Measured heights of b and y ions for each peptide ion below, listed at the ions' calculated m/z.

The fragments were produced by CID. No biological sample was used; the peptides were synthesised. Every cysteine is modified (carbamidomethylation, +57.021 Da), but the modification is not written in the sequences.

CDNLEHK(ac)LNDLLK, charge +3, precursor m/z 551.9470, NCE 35
187.144   40 y3++; 260.197   50 y2; 276.065   150 b2; 301.679   10 y5++; 358.221   10 y6++; 373.281   320 y3; 385.150   80 b6++; 390.108   110 b3; 443.274   140 y7++; 470.203   240 b7++;
488.308   90 y4; 503.192   130 b4; 511.803   450 y8++; 526.745   100 b8++; 576.325   190 y9++; 583.767   50 b9++; 602.351   360 y5; 632.234   120 b5; 632.867   520 y10++; 641.280   360 b10++;
689.888   1000 y11++; 697.822   90 b11++; 715.435   350 y6; 747.402   480 y12++; 754.364   40 b12++; 769.293   90 b6; 885.540   220 y7; 939.399   20 b7; 1022.599   30 y8; 1052.483   20 b8;
1281.553   10 b10

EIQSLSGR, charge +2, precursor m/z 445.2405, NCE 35
175.119   20 y1; 216.632   20 y4++; 232.140   200 y2; 243.134   130 b2; 319.172   1000 y3; 324.177   180 y6++; 371.193   60 b3; 380.719   10 y7++; 432.257   180 y4; 519.289   500 y5;
571.309   40 b5; 647.347   270 y6; 658.341   20 b6

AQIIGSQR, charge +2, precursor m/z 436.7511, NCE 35
175.119   10 y1; 200.103   660 b2; 303.178   20 y2; 313.187   520 b3; 337.203   40 y6++; 390.210   70 y3; 401.233   40 y7++; 426.271   350 b4; 447.231   630 y4; 483.293   50 b5;
560.315   890 y5; 673.399   1000 y6; 698.383   10 b7

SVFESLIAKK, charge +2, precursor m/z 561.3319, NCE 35
187.108   60 b2; 275.208   20 y2; 334.176   40 b3; 346.245   70 y3; 459.329   140 y4; 463.219   20 b4; 468.282   1000 y8++; 517.816   50 y9++; 550.251   10 b5; 572.413   50 y5;
659.445   240 y6; 663.335   30 b6; 776.419   20 b7; 788.488   190 y7; 847.456   20 b8; 935.556   470 y8; 975.551   20 b9

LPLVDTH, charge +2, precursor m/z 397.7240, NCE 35
156.077   30 y1; 211.144   120 b2; 257.124   230 y2; 292.656   50 y5++; 324.228   50 b3; 341.182   1000 y6++; 372.151   60 y3; 423.297   20 b4; 471.220   100 y4; 538.324   230 b5;
584.304   300 y5; 681.357   110 y6